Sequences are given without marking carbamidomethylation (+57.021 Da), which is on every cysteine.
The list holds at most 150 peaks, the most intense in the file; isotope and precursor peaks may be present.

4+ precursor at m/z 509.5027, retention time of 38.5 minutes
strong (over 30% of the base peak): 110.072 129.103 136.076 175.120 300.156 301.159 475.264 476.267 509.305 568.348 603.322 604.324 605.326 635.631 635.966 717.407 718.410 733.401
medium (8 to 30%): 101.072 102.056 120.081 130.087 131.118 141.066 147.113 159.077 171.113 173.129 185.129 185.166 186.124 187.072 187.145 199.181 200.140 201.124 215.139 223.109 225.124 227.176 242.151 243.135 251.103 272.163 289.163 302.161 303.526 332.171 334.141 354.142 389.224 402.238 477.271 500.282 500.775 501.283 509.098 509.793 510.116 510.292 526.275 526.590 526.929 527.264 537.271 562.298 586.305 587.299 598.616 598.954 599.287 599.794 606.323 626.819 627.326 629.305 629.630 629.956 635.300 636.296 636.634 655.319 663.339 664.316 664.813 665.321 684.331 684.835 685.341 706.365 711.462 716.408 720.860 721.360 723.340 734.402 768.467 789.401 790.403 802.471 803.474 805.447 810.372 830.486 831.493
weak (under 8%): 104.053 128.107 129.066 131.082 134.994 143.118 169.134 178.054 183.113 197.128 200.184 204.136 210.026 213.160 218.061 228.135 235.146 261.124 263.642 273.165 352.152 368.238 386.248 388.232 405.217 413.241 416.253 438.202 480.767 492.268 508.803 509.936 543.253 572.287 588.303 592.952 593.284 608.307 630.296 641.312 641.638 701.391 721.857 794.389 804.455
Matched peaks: Q immonium at 101.072, E immonium at 102.056, M immonium at 104.053, H immonium at 110.072, Y immonium at 136.076, y1 at 175.120, b2-NH3 at 225.124, b2 at 242.151, y4^2 at 263.642, y5^2 at 332.171, y4 at 526.275, y12^3 at 526.590, y12^3 13C at 526.929, y12^3 13C2 at 527.264, y8^2 at 543.253, y14^3 at 598.616, y14^3 13C at 598.954, y14^3 13C2 at 599.287, y9^2 at 599.794, y15^3 at 641.312, y10-H2O^2 at 655.319, y5 at 663.339, y10^2 at 664.316, y10^2 13C at 664.813, y11^2 at 720.860, y11^2 13C at 721.360, y11^2 13C2 at 721.857
Candidate: LQTDHIELYQMHHVDR, firm, 99%
Modifications: none
Elemental formula: C88H135N27O27S
Intensity explained: 17%
Bond coverage: 10 of 15
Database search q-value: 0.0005
Precursor neutral mass: 2033.982 Da

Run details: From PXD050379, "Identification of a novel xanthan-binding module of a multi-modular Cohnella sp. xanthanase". The material is from Cohnella sp. Experimental condition: strain: 56 VKM B-36720; genome: JAZDQE000000000; material: culture supernatant (secretome); extract: in-gel tryptic digest. Proteolysis was carried out with trypsin. Recorded with HCD fragmentation (instrument: Q Exactive HF).